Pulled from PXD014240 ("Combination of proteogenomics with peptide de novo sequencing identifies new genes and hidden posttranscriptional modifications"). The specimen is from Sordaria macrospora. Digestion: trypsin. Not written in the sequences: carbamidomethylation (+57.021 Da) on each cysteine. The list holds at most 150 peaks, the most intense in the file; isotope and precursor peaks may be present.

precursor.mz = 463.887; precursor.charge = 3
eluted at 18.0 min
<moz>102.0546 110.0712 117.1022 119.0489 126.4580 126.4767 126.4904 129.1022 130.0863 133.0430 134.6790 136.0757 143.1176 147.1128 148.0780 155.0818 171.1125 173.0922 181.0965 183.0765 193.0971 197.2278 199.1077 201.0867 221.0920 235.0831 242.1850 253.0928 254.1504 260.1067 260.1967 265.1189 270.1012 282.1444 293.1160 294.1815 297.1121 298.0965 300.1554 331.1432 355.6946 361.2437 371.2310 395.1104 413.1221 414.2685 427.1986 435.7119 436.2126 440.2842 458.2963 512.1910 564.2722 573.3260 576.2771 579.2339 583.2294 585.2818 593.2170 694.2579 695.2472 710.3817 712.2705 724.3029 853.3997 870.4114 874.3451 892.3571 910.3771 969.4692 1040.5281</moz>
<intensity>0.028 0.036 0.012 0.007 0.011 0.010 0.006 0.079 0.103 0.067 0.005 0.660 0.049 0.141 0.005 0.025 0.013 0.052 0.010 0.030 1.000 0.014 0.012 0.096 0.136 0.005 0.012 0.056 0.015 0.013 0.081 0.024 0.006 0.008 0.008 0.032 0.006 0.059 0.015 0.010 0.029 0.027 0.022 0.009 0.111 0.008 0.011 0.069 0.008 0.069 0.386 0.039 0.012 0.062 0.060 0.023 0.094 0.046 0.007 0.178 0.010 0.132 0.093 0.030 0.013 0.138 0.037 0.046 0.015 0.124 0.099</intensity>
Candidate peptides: {"GYEAVCHDPTIK": 0.99}
Modifications: only the fixed ones
Molecular formula: C60H92N16O20S
Theoretical neutral mass: 1388.6395 Da
Backbone bonds with an ion: 9 of 11
Source protein: Protein phosphatase (SMACR_00235, A0A8S9A4R3)
Organism: Sordaria macrospora
Stretches of unproven order: G1-Y2, A4-V5
Labelled peaks: 193.0971 a2, 136.0757 immonium Y, 458.2963 y4, 147.1128 y1, 870.4114 y7, 221.0920 b2, 710.3817 y6, 413.1221 int CHD, 130.0863 y1-NH3, 1040.5281 y9, 201.0867 int EA, 260.1967 y2, 129.1022 y1-H2O, 435.7119 y7++, 440.2842 y4-H2O, 133.0430 immonium C(cam), 573.3260 y5, 576.2771 y10-H2O++, 298.0965 int CH, 253.0928 int HD, 173.0922 int EA-CO, 143.1176 int AV-CO, 585.2818 y10++, 512.1910 int VCHD, 110.0712 immonium H, 183.0765 int EA-H2O, 355.6946 y6++, 102.0546 immonium E, 361.2437 y3, 300.1554 int EAV, 171.1125 int AV, 260.1067 int VC, 199.1077 int PT, 242.1850 y2-H2O, 427.1986 y7-NH3++, 331.1432 int AVC, 181.0965 int PT-H2O, 436.2126 y7++ iso1, 282.1444 int EAV-H2O, 270.1012 int CH-CO